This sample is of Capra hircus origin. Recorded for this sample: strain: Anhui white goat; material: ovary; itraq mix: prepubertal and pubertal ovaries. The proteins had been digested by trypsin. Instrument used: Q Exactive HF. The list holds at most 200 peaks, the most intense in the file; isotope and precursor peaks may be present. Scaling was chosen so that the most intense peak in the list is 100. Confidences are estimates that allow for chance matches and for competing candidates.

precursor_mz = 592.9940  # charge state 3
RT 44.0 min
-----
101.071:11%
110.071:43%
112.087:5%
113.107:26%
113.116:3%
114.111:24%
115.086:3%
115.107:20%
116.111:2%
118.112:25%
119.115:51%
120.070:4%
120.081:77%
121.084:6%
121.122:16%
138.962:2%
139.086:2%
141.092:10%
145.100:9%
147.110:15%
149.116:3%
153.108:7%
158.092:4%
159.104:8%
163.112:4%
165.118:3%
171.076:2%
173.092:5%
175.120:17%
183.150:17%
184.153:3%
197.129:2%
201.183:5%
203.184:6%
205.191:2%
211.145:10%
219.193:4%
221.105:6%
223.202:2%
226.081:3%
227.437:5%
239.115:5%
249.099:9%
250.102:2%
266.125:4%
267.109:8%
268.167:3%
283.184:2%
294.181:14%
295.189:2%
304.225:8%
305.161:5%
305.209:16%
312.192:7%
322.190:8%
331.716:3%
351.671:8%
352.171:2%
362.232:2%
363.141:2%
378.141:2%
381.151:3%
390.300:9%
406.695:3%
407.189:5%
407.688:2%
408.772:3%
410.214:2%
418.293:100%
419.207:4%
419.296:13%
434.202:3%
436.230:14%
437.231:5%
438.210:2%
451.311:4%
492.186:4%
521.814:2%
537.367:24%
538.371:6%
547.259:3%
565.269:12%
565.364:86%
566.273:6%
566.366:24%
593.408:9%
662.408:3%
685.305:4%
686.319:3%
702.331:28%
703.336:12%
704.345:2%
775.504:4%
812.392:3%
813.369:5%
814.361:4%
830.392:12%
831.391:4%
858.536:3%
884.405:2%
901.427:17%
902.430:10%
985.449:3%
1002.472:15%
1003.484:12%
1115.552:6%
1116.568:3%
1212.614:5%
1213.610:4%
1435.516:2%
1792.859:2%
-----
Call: [iTRAQ8plex]-LFPLTAQHENFR [firm, 99%]
Calculated mass: 1775.9626 Da
Precursor mass error: -1.3 ppm
Matched intensity: 76%
Bond coverage: 11 of 11
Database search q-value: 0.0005
Specificity: one end was not made by the enzyme
Residues whose order the peaks leave open: none
Peak annotations:
imm Q 101.07
imm H 110.07
imm R-NH3 112.09
reporter 113.11
reporter 113.12
reporter 114.11
reporter 115.11
reporter 116.11
reporter 118.11
reporter 119.12
reporter 121.12
y1-NH3 158.09
TA internal 173.09
y1 175.12
PL-CO internal 183.15
PL-CO internal isotope 184.15
PL internal 211.15
HE-CO internal 239.12
HE-H2O internal 249.10
HE-H2O internal isotope 250.10
QH internal 266.13
HE internal 267.11
PLT-H2O internal 294.18
y2-NH3 305.16
PLT internal 312.19
y2 322.19
y5++ 351.67
y5++ isotope 352.17
HEN-H2O internal 363.14
HEN internal 381.15
a1 390.30
y6-H2O++ 406.70
y6-NH3++ 407.19
y6-NH3++ isotope 407.69
b1 418.29
y3-NH3 419.21
b1 isotope 419.30
y3 436.23
y3 isotope 437.23
TAQH internal 438.21
a2 537.37
a2 isotope 538.37
y4-H2O 547.26
y4 565.27
b2 565.36
y4 isotope 566.27
b2 isotope 566.37
b3 662.41
y5-NH3 685.31
y5 702.33
y5 isotope 703.34
y5 2nd isotope 704.35
b4 775.50
y6-H2O 812.39
y6-NH3 813.37
y6 830.39
y6 isotope 831.39
b5-H2O 858.54
y7-NH3 884.41
y7 901.43
y7 isotope 902.43
y8-NH3 985.45
y8 1002.47
y8 isotope 1003.48
y9 1115.55
y10 1212.61
y10 isotope 1213.61